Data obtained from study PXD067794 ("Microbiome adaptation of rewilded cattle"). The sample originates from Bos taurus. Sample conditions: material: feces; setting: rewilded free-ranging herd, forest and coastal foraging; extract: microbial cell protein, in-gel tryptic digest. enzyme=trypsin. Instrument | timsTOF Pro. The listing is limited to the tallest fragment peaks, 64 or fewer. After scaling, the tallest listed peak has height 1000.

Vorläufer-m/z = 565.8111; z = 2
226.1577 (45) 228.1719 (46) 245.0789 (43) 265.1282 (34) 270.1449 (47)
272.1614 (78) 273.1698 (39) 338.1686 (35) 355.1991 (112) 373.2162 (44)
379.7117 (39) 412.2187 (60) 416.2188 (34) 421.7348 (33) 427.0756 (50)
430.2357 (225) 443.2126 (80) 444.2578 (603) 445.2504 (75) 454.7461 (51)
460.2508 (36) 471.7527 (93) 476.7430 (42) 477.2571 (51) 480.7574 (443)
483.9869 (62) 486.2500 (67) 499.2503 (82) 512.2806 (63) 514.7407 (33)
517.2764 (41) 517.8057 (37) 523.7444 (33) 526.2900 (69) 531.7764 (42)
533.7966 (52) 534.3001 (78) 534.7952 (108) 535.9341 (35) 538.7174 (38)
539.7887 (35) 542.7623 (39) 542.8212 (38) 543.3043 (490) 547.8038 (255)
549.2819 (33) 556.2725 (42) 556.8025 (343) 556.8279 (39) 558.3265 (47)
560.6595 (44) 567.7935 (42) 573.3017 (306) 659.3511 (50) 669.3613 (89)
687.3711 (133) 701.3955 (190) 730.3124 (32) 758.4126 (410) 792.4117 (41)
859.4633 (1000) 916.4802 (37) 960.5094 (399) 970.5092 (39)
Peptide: [+57.0215]-LTTGKEPATR
Probability: 80%
Precursor neutral mass: 1129.608 Da
Explained peaks: int PAT at 270.1449, b2 at 272.1614, b3-H2O at 355.1991, y7 2+ at 379.7117, b4-H2O at 412.2187, b4 at 430.2357, y4 at 444.2578, y9-H2O 2+ at 471.7527, y9 2+ at 480.7574, y5-NH3 at 556.2725, precursor-H2O 2+ at 556.8025, b5 at 558.3265, y5 at 573.3017, b6-H2O at 669.3613, b6 at 687.3711, y6 at 701.3955, y7 at 758.4126, y8 at 859.4633, y9 at 960.5094